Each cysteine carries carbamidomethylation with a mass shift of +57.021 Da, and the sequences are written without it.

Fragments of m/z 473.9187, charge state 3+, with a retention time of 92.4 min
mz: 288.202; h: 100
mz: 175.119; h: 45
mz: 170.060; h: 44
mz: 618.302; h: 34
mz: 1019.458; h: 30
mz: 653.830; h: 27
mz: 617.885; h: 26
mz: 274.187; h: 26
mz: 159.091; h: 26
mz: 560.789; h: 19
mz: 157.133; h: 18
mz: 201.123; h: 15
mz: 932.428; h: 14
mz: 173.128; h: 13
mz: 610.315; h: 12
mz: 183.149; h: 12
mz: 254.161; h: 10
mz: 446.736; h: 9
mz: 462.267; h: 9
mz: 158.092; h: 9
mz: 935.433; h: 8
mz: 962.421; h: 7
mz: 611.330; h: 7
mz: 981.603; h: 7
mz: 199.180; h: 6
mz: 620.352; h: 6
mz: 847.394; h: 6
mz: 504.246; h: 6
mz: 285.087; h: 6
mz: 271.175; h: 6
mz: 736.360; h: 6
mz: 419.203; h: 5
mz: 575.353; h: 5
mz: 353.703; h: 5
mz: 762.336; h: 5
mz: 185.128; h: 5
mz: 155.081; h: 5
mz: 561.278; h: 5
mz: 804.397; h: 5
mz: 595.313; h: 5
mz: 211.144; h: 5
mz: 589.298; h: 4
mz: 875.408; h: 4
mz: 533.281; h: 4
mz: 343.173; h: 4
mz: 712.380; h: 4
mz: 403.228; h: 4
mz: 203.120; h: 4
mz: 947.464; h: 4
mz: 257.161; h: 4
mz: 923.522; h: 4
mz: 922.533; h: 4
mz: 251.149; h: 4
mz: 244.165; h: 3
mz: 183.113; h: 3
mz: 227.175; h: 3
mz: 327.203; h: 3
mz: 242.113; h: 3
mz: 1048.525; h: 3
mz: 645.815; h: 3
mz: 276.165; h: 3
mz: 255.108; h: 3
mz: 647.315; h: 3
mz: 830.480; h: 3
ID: ISGPLMDRFDLR
Probability: 0.99
Mods: none
Molecular formula: C62H102N18O18S
Error: +0.2 ppm
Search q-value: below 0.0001
Protein's organism: Ruegeria pomeroyi
Measured neutral mass: 1418.734 Da
Residues whose order the peaks leave open: G3-P4, L5-D7, R8-F9
Labelled peaks: y1 +R 175.12, y2 +L 288.20, y3 +D 403.23, y5^2 +RF 353.70, y8^2 +LMD 533.28, y10^2 +GP 610.32, y11^2 +S 653.83, b2 +IS 201.12, y1-17 158.09, y2-17 271.18, y6-17 804.40, y7-17 935.43, y8-17 1048.53, b2-18 183.11, a2 173.13, internal SGP 242.11, internal DRF 419.20

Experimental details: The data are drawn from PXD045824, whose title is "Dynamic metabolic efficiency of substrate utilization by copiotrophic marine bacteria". Organisms in this study: Alteromonas macleodii and Ruegeria pomeroyi DSS-3. Experimental condition: strain: DSS-3; material: cells; medium: glucose + acetate. The protease here was trypsin. MS used: Orbitrap Fusion.